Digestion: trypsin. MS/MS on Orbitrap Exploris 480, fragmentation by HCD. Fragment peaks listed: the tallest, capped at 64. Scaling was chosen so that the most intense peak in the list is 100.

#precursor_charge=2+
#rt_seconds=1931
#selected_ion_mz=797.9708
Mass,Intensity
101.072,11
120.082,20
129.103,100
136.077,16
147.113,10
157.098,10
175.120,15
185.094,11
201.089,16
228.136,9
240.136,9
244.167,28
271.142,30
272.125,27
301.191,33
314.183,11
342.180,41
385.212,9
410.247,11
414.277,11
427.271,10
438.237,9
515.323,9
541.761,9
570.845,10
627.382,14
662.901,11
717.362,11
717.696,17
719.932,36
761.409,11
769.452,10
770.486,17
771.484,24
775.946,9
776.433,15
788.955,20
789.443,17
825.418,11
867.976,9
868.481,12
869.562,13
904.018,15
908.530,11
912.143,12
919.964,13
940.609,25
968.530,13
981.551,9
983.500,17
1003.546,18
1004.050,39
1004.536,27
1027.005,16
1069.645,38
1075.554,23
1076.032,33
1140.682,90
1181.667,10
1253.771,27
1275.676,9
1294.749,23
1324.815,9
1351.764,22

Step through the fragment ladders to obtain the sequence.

The neutral mass calculated from the precursor m/z 797.9708 and charge 2+ is 1593.927 Da.

y series, read from the C-terminus, starting from water plus a proton (19.018):
y1 147.113: +128.095 = K
y2 244.167: +97.054 = P
y3 301.191: +57.024 = G
y4 414.277: +113.086 = L/I
y5 515.323: +101.046 = T
y7 770.486: +255.163 = a gap that may be R + V (this step gives no order)
y8 869.562: +99.076 = V
y9 940.609: +71.047 = A
y10 1069.645: +129.036 = E
y11 1140.682: +71.037 = A
y12 1253.771: +113.089 = L/I
y13 1324.815: +71.044 = A
Delta (MH+ - last y): 270.12 = a stretch that the mass alone does not identify

Here is the b series, read from the N-terminus and starting from a proton (1.007):
b ion 157.098: +156.091 = a gap that may be R, or G + V (this step gives no order)
b ion 271.142: +114.044 = N
b ion 342.180: +71.038 = A
b ion 981.551: +639.371 = a stretch that the mass alone does not identify
b ion 1181.667: +200.116 = a gap that may be L/I + S, or T + V (this step gives no order)
b ion 1294.749: +113.082 = L/I
b ion 1351.764: +57.015 = G
Between the last b ion and the whole peptide (MH+ - H2O): 225.16 = a gap that may be K + P (this step gives no order)

Joining the ladders at b 981.551 and y 770.486: 156.10 = R
Joining the ladders at b 981.551 and y 515.323: 99.07 = V

These singly charged ions give only part of the sequence: [156.091 Da]NALAEAVRVTLGPK. L = Leu or Ile.

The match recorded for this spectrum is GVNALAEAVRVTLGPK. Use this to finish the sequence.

156.091 Da is GV, whose residues add up to 156.090.
Peptide mass: 1593.920 Da (calculated).

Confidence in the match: near certain, 99%
Peak labels: a2 = 129.103, y11 = 1140.682, b4 = 342.180, y10 = 1069.645, y14²⁺ = 719.932, y3 = 301.191, b3 = 271.142, y2 = 244.167, y12 = 1253.771, AEA internal = 272.125, y9 = 940.609, b13 = 1294.749, b14 = 1351.764, precursor-H2O²⁺ = 788.955, precursor-NH3²⁺ = 789.443, y7 = 770.486, AE internal = 201.089, y12²⁺ = 627.382, y8 = 869.562, y4 = 414.277, y13²⁺ = 662.901, a4 = 314.183, y1 = 147.113, y15²⁺ = 769.452, b12 = 1181.667, b2 = 157.098, y11²⁺ = 570.845, y5 = 515.323, b5-NH3 = 438.237, ALAE internal = 385.212, b10 = 981.551, y13 = 1324.815